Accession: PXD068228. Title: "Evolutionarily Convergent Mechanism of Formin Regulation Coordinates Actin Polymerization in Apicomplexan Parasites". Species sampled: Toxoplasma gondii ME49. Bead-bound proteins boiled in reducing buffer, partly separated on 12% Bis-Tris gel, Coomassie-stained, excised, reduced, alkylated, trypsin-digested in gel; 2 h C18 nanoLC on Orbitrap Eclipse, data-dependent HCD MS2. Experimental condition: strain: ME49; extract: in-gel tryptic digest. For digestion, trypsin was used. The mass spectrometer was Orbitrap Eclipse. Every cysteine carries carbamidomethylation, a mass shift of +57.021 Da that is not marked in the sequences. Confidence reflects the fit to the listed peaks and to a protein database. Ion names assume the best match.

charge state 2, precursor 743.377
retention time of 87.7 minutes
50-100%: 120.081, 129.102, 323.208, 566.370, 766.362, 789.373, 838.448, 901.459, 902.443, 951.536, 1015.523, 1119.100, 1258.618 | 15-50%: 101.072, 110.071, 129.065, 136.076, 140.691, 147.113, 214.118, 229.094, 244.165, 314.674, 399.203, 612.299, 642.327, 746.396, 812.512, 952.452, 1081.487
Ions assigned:
mz,ion
147.11,y1 +K
642.33,y5
789.37,y6 +M(ox)
902.44,y7 +L
1015.52,y8 +L
1258.62,y10 +NE
129.07,b2 +GA
129.10,y1-H2O
838.45,y7-CH4SO
101.07,a2
120.08,imm. F
Interpretation: GAVNELLM(ox)FNSFK
Confidence in the match: 0.99
Mods: oxidation on M8
Elemental formula: C67H104N16O20S
Calculated mass: 1484.7334 Da
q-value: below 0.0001
From protein: Vacuolar proton translocating ATPase subunit, putative (TGME49_290720, S8F3H5)
Organism: Toxoplasma gondii
Observed mass: 1484.739 Da